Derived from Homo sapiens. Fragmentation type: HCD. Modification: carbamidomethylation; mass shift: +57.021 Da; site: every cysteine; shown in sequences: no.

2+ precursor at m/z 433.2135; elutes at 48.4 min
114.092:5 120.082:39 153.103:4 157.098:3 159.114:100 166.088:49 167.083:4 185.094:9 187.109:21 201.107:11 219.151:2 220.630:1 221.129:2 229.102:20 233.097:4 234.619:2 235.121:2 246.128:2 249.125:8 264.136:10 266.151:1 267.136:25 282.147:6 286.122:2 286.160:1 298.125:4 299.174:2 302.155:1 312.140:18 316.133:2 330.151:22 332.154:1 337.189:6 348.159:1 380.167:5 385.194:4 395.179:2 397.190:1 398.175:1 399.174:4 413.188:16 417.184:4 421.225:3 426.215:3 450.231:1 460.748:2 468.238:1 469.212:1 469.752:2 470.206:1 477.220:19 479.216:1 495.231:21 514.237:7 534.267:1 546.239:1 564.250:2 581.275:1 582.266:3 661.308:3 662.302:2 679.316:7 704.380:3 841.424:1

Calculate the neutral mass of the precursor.
Take the m/z, subtract 1.00728, multiply what remains by 2, and you get 864.412 Da.

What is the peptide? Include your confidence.
SVPSPMTF
ID confidence: 99%

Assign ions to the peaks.
y_1 166.088
y_2 267.136
y_3 398.175
y_4 495.231
y_5 582.266
y_6 679.316
b_2 187.109
y_2-H2O 249.125
y_3-H2O 380.167
y_4-H2O 477.220
y_5-H2O 564.250
y_6-H2O 661.308
b_3-H2O 266.151
b_6-H2O 581.275
a_2 159.114
int PS-CO 157.098
int PS-H2O 167.083
int PS 185.094
int PM-CO 201.107
int PM 229.102
int MT 233.097
int PSP-H2O 264.136
int PSP 282.147
int SPM-H2O 298.125
int PMT-H2O 312.140
int SPM 316.133
int PMT 330.151
int PSPM 413.188
int SPMT 417.184
int PSPMT 514.237
imm. F 120.082

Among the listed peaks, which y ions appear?
y1, y2, y3, y4, y5 and y6.

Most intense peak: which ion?
Ion a_2 is the peak at m/z 159.114: the first 2 residues (SV), charge 1+, minus CO.